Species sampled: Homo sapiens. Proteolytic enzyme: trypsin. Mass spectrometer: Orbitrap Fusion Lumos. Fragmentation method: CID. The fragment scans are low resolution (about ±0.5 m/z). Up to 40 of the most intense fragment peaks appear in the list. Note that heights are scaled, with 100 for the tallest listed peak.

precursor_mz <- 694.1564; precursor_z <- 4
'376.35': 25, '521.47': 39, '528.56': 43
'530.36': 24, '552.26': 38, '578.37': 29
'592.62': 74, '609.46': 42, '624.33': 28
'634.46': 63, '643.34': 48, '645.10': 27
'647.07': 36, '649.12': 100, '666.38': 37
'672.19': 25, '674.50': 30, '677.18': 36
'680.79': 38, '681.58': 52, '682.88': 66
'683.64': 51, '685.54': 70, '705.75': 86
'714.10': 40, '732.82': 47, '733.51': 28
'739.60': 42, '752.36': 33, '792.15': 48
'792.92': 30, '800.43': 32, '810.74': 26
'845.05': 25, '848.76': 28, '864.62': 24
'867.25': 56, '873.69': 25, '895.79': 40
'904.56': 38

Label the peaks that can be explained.
y_1 (376.35), y_5 (733.51), y_7 (904.56), y_11^2+ (682.88), y_12^2+ (739.60), y_15^2+ (895.79), b_7^2+ (528.56), b_8^2+ (592.62), b_9^2+ (649.12), b_10^2+ (705.75), b_12^2+ (810.74), b_13^2+ (867.25), b_14^3+ (624.33), y_4 or y_10^2+ (634.46)

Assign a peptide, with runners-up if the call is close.
[TMT6plex]-RDEQILAQLLPLLHGNVNGSK[TMT6plex]
Assignment confidence: almost certain

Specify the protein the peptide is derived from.
Chromatin assembly factor 1 subunit A (CHAF1A, Q13111), residues 731 to 751.

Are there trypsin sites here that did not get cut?
Missed cleavage count: 1; located after R1.

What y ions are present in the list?
y1, y5, y7, y11, y12 and y15.

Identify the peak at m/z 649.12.
m/z 649.12: b_9^2+, the first 9 residues (RDEQILAQL), charge 2+.